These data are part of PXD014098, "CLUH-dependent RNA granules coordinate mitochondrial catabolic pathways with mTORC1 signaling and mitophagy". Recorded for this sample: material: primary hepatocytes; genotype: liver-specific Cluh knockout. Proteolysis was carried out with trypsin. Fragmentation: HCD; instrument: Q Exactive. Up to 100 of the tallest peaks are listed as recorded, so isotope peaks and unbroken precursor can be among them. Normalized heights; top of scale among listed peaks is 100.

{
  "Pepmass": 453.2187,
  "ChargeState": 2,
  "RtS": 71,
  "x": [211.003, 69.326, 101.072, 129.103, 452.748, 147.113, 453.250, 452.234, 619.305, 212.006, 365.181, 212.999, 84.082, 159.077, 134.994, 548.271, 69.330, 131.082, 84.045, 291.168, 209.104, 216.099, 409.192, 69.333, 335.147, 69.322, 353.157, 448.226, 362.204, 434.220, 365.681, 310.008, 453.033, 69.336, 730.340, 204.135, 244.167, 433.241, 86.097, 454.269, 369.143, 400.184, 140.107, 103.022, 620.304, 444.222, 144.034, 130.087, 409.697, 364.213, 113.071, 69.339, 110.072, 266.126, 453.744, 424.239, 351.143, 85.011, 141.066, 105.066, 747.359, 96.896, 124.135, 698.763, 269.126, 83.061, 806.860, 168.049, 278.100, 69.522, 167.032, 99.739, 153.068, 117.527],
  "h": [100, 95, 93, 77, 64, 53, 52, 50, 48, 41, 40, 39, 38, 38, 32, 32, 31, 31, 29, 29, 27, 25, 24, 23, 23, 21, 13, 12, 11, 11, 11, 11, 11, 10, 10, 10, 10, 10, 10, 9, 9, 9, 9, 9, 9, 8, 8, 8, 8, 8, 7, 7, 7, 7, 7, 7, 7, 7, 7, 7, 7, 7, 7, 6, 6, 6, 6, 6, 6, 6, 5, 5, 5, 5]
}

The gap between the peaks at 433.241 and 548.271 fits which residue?
The interval measures 115.030 and matches aspartate (D), residue mass 115.027.

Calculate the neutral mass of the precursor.
First m/z − 1.00728, then × 2: 904.423 Da.

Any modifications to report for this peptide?
Modifications to report: none.

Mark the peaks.
y(1) at 147.113; y(2) at 204.135; y(3) at 291.168; y(4) at 362.204; y(5) at 433.241; y(6) at 548.271; y(7) at 619.305; y(8) at 747.359; b(2) at 159.077; y(1)-H2O at 129.103; y(1)-NH3 at 130.087; y(6)-NH3²⁺ at 266.126; y(8)-NH3 at 730.340; y(8)-H2O²⁺ at 365.181; y(9)-NH3²⁺ at 409.192; b(2)-H2O at 141.066; b(3)-H2O at 269.126; a(2) at 131.082; internal ASG at 216.099; immonium Q-NH3 at 84.045; immonium K-NH3 at 84.082; immonium Q at 101.072; y(8)-H2O²⁺ 13C at 365.681; y(9)-NH3²⁺ 13C at 409.697; y(7) 13C at 620.304

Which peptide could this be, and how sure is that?
ASQADAASGK, 0.99